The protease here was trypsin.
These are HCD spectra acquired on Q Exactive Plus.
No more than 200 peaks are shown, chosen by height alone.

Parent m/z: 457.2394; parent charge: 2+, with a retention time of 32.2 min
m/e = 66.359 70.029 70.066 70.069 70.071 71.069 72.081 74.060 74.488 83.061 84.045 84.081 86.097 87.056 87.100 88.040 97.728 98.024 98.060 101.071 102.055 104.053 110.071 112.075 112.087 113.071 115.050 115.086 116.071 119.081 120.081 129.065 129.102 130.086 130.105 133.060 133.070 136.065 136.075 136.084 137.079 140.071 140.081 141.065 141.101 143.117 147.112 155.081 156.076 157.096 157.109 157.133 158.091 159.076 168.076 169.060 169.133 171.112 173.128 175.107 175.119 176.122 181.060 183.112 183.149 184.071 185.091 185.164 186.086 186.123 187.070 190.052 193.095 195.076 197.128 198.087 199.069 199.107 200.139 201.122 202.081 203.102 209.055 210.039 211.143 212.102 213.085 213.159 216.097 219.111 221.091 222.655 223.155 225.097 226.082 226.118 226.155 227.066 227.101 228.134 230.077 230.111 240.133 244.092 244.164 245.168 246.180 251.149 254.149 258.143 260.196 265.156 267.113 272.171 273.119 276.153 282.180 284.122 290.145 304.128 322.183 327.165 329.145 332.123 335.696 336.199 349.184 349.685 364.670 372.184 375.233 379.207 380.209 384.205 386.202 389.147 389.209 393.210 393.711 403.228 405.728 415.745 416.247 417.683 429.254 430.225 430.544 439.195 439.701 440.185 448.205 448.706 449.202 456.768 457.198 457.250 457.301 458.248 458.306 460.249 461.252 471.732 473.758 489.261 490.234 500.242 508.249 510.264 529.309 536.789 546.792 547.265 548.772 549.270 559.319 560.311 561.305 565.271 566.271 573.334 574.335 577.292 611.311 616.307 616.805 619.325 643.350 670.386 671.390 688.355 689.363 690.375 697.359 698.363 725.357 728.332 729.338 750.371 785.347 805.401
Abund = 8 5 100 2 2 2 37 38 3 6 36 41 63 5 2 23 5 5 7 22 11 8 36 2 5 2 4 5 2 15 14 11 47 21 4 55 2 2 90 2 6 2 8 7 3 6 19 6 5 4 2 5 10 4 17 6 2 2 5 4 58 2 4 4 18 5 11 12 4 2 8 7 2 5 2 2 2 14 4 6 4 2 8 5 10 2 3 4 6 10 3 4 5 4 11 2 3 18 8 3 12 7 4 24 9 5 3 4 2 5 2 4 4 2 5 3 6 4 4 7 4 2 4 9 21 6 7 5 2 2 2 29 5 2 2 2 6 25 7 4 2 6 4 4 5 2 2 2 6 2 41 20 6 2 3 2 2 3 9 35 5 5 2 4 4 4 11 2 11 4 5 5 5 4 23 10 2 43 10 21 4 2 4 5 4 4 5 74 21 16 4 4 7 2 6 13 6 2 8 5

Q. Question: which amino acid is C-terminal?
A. R, arginine.

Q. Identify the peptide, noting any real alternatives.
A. DQPLAVDR (0.98)

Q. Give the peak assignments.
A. 70.066 immonium P, 71.069 immonium P isotope, 72.081 immonium V, 84.045 immonium Q-17, 86.097 immonium L/I, 87.100 immonium L/I isotope, 88.040 a1, 101.071 immonium Q, 112.087 immonium R-17, 157.109 y1-18, 158.091 y1-17, 175.119 y1, 176.122 y1 isotope, 216.097 a2, 226.082 b2-18, 227.066 b2-17, 244.092 b2, 273.119 y2-17, 282.180 internal-PLA, 290.145 y2, 335.696 y6(2+), 336.199 y6(2+) isotope, 372.184 y3-17, 389.209 y3, 460.249 y4, 461.252 y4 isotope, 573.334 y5, 574.335 y5 isotope, 670.386 y6, 671.390 y6 isotope
Further peaks fit a co-eluting peptide: QGYGEGFR (2+), giving 186.086 b2, 322.183 y2, 379.207 y3, 508.249 y4, 565.271 y5, 728.332 y6